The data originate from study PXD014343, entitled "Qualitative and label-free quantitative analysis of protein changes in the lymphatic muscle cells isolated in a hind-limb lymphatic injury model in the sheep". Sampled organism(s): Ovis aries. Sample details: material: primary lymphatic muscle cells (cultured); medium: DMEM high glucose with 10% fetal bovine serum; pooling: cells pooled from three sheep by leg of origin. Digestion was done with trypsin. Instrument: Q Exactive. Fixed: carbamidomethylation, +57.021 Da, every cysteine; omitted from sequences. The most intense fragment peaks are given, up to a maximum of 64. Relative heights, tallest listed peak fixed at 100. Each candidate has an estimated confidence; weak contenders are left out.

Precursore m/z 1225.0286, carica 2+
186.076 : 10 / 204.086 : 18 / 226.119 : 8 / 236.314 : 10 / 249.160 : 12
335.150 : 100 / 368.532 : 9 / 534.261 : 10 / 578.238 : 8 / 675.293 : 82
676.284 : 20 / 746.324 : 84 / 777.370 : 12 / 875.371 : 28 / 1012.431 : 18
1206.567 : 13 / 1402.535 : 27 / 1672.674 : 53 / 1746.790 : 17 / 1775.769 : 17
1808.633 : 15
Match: YLAADKDGNVTCEHEAPGADCR (prob. 90%)
Mods: only the fixed ones; Formula: C99H153N31O38S2; Mass error: -0.3 ppm; Matched intensity: 77%; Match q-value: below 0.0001; Measured neutral mass: 2448.043 Da; Order not fixed by the main ion series: Y1-D5, K6-D7, G8-V10, T11-E13, G18-D20, C21-R22
Annotated peaks: y2 at 335.150, y7 at 746.324, y6 at 675.293, y15 at 1672.674, y8 at 875.371, y12 at 1402.535, y9 at 1012.431, a2 at 249.160, b7 at 777.370, b5 at 534.261, y5 at 578.238, int(APG) at 226.119